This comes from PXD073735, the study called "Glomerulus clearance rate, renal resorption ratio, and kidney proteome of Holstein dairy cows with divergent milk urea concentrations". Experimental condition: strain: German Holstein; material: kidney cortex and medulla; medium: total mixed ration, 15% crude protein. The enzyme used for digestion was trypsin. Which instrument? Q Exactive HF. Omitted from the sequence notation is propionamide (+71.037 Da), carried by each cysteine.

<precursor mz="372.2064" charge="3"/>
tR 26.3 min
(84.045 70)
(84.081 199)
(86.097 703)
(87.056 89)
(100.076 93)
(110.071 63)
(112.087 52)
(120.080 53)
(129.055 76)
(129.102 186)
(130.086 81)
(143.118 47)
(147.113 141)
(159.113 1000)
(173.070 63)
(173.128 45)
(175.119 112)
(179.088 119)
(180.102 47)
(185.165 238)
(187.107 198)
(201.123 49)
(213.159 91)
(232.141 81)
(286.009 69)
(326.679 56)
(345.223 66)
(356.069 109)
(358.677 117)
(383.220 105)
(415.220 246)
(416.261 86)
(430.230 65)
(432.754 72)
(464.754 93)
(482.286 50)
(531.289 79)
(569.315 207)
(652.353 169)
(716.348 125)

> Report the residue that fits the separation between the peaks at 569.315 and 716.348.
The gap equals 147.033 and corresponds to methionine (M) with oxidation, which has a residue mass of 147.035.

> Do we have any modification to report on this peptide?
Yes. Modification list: oxidation on M5.

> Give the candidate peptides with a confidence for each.
SVVLM[Oxidation]SHLGR
ID confidence: 99%

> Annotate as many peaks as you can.
159.113 -> a2, 86.097 -> immonium L/I, 415.220 -> y7^2+, 185.165 -> internal-VL-28, 569.315 -> y5, 187.107 -> b2, 652.353 -> y6-64, 716.348 -> y6, 358.677 -> y6^2+, 175.119 -> y1, 383.220 -> y7-64^2+, 464.754 -> y8^2+, 213.159 -> internal-VL, 232.141 -> y2, 432.754 -> y8-64^2+, 345.223 -> y3, 110.071 -> immonium H, 326.679 -> y6-64^2+, 112.087 -> immonium R-17, 482.286 -> y4

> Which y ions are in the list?
y1, y2, y3, y4, y5, y6, y7 and y8.

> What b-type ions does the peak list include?
b2.